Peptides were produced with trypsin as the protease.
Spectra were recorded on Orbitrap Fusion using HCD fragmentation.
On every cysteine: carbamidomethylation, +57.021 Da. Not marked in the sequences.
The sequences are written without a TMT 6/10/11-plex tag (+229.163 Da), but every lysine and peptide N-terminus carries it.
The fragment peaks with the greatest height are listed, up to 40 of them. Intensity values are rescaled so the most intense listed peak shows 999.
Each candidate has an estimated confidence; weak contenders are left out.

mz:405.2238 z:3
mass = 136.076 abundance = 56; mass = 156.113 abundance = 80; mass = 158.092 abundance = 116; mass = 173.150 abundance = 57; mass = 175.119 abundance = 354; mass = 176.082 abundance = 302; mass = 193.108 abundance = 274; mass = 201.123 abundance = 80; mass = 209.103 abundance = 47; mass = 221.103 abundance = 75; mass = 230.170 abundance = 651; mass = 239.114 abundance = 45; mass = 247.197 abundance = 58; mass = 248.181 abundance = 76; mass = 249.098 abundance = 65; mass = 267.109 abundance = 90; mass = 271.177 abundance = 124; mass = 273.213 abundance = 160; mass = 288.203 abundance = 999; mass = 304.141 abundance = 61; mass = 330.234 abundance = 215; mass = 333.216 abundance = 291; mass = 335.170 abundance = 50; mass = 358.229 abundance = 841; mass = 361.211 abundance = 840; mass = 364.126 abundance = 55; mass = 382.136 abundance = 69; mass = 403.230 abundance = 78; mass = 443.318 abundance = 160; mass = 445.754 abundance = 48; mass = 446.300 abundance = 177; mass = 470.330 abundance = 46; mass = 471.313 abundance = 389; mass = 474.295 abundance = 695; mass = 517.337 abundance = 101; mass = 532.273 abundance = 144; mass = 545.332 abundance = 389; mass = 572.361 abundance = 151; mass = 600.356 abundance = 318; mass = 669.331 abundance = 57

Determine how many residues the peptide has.
Length: 8 residues.

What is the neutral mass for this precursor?
Neutral mass: 1212.650 Da; formula: (m/z − 1.00728) × 3.

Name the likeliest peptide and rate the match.
MLAHEDLR (prob. 0.99)

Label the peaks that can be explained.
158.09 [y1-NH3]; 175.12 [y1]; 209.10 [internal AH]; 230.17 [tag ion]; 239.11 [internal HE-CO]; 249.10 [internal HE-H2O]; 267.11 [internal HE]; 271.18 [y2-NH3]; 288.20 [y2]; 333.22 [a1]; 335.17 [y5++]; 361.21 [b1]; 364.13 [internal HED-H2O]; 382.14 [internal HED]; 403.23 [y3]; 446.30 [a2]; 474.30 [b2]; 517.34 [a3]; 532.27 [y4]; 545.33 [b3]; 669.33 [y5]

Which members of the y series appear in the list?
y1, y2, y3, y4 and y5.

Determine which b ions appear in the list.
b1, b2 and b3.

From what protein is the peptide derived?
ADP-ribosylation factor-like protein 5A (Arl5a, P51646), residues 109 to 116 (shared; other genes: 1).

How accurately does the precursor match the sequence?
Computed m/z 405.2235, giving +0.6 ppm error.